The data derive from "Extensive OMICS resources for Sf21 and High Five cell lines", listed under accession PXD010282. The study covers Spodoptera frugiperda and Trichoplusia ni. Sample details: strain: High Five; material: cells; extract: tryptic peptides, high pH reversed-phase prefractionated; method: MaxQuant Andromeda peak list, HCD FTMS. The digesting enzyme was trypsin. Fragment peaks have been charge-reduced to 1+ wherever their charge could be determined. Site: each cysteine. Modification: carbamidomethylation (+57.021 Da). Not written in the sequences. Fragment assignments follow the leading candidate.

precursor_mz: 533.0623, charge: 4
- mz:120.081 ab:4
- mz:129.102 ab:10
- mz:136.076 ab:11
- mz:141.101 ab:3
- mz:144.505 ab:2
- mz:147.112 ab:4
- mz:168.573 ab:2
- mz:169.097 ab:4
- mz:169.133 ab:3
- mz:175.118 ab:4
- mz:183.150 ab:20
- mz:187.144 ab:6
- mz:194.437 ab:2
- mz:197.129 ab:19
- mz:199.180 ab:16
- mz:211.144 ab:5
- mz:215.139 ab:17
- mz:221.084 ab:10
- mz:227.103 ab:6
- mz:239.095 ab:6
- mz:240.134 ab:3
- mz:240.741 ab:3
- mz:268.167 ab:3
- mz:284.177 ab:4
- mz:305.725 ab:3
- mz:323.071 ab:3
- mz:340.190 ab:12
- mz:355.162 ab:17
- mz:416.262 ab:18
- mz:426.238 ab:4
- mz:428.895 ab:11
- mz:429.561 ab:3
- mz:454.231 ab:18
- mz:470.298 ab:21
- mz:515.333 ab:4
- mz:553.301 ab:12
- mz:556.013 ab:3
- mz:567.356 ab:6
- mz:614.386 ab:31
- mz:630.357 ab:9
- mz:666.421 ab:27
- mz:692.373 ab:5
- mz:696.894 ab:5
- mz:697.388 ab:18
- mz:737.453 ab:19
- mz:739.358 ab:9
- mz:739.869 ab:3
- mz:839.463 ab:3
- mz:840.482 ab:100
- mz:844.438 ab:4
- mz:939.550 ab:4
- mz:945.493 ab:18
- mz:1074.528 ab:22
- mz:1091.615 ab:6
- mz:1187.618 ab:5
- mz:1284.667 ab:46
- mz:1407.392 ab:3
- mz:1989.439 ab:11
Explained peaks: y(1)-18 = 129.102, y(1) = 147.112, int APA = 240.134, int PVA = 268.167, b(5)(2+) = 284.177, b(3)-17 = 340.190, int PAAD = 355.162, int PAADV = 454.231, b(4) = 470.298, int PAADVV = 553.301, b(5) = 567.356, y(5) = 614.386, b(6) = 666.421, y(13)(2+) = 696.894, b(7) = 737.453, y(7) = 840.482, y(8) = 939.550, b(11) = 1091.615
Ranked matches:
#1 KIDLPVAPAADVVPEPELKK (prob. 90%)
Molecular formula: C98H165N23O29
Precursor mass error: +2.7 ppm
Bond coverage: 9 of 19
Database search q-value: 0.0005
Protein: Neurofilament heavy polypeptide-like (LOC113499990, A0A7E5W7G3)
Location: 182-201
Species: Trichoplusia ni
Neutral mass: 2128.220 Da
Order taken from the database: K1-L4, P8-D11, P14-E15, P16-K19